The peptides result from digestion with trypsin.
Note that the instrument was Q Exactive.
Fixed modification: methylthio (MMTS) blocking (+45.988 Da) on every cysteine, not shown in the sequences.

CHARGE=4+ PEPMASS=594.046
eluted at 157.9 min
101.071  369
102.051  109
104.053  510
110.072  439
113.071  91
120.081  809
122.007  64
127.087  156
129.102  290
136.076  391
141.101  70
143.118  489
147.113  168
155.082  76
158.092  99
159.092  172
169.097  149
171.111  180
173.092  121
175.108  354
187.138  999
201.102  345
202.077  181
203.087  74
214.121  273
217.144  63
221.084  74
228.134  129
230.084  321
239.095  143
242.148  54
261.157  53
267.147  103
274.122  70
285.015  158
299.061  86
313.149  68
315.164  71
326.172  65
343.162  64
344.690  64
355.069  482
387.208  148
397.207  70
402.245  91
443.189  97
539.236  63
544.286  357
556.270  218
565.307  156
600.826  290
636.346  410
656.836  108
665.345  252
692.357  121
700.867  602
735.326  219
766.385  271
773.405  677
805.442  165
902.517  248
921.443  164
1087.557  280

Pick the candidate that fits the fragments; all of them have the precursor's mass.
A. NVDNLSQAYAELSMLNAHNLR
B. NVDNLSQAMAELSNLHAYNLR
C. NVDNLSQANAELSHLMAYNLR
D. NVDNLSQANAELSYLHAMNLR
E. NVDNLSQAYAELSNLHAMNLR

The answer is B. In terms of matched b and y ions, the counts are 5 for A, 14 for B, 7 for C, 6 for D and 6 for E.

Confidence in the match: 0.99
Peak annotations:
402.245 y3+
565.307 y4+
636.346 y5+
773.405 y6+
387.208 y6++
1087.557 y9+
544.286 y9++
600.826 y10++
665.345 y11++
700.867 y12++
766.385 y13++
214.121 b2+
443.189 b4+
556.270 b5+
158.092 y1-NH3+
656.836 y11-NH3++
692.357 y12-NH3++
203.087 int(AM)
228.134 int(NL)
274.122 int(AMA)
315.164 int(NLS)
343.162 int(DNL)
101.071 imm Q
104.053 imm M
110.072 imm H
136.076 imm Y